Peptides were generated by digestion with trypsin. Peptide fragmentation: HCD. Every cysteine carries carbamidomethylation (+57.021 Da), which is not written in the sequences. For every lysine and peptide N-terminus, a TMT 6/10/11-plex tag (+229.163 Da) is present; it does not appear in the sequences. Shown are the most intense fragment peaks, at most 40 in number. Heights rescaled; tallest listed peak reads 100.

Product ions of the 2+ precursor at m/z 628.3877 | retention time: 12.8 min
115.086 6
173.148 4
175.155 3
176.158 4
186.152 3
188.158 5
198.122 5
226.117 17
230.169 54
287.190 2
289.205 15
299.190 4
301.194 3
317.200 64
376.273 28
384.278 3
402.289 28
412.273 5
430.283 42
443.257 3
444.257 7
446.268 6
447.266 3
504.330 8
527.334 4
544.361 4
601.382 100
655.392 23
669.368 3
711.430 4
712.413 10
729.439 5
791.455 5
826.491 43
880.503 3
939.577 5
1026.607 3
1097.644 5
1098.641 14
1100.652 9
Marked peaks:
y(1) +K 376.27
y(2) +Q 504.33
y(3) +P 601.38
y(4) +Q 729.44
y(5) +P 826.49
y(6) +L 939.58
b(1) +S 317.20
b(2) +L 430.28
b(3) +P 527.33
b(4) +Q 655.39
b(6) +PQ 880.50
y(4)-H2O 711.43
y(4)-NH3 712.41
b(2)-H2O 412.27
a(1) 289.21
a(2) 402.29
int. PQ-CO 198.12
int. PQ 226.12
whole tag 230.17
Possible peptides:
- SLPQPQK (prob. 0.99)
Modified residues: only the fixed ones
Chemical formula: C51[13C]8H100N12[15N]2O15
Calculated mass: 1254.7702 Da
Mass error: -7.4 ppm
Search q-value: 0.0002
Neutral mass: 1254.761 Da
Stretches of unproven order: none